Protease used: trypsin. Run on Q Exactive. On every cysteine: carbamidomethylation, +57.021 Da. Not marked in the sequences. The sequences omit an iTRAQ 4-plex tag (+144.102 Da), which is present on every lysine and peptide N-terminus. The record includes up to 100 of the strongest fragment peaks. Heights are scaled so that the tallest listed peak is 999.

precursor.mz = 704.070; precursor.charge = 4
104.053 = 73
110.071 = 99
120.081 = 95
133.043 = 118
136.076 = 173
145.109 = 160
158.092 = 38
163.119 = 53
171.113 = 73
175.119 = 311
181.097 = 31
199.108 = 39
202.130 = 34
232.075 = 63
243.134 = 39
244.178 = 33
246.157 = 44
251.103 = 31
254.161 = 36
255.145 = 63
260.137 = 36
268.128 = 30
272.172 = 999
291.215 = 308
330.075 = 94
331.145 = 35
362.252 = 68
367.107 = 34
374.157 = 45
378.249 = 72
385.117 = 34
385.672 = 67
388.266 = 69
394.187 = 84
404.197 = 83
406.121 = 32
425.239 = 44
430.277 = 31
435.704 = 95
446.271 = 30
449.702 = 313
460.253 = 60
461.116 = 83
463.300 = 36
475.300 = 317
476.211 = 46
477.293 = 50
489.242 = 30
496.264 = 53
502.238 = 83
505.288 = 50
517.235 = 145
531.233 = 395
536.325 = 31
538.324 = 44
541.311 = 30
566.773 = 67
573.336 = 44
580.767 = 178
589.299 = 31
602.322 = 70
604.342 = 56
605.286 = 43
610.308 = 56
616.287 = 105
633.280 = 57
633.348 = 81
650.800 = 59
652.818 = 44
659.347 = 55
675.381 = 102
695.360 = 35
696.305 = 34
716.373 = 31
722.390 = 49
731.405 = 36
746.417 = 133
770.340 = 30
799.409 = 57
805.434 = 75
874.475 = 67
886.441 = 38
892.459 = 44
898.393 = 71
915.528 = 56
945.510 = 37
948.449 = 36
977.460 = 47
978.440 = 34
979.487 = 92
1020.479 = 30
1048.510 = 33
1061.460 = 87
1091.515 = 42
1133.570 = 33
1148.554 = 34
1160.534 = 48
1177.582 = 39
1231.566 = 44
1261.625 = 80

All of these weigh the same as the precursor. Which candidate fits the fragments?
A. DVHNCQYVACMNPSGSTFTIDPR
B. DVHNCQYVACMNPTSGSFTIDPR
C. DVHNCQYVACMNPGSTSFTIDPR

Candidate B, DVHNCQYVACMNPTSGSFTIDPR. Matched fragment ions of the b and y series: 18 for A, 20 for B and 18 for C.

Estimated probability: 99%
Annotated peaks: 175.119 (y1); 272.172 (y2); 892.459 (y8); 979.487 (y9); 1177.582 (y11); 589.299 (y11++); 260.137 (b1); 496.264 (b3); 610.308 (b4); 770.340 (b5); 385.672 (b5++); 898.393 (b6); 449.702 (b6++); 1061.460 (b7); 531.233 (b7++); 1160.534 (b8); 580.767 (b8++); 1231.566 (b9); 616.287 (b9++); 696.305 (b10++); 158.092 (y1-NH3); 254.161 (y2-H2O); 255.145 (y2-NH3); 171.113 (int. VA); 181.097 (int. PT-H2O); 199.108 (int. PT); 232.075 (int. AC); 331.145 (int. VAC); 406.121 (int. CMN); 104.053 (M immonium); 110.071 (H immonium); 120.081 (F immonium); 133.043 (C(cam) immonium); 136.076 (Y immonium); 145.109 (tag ion)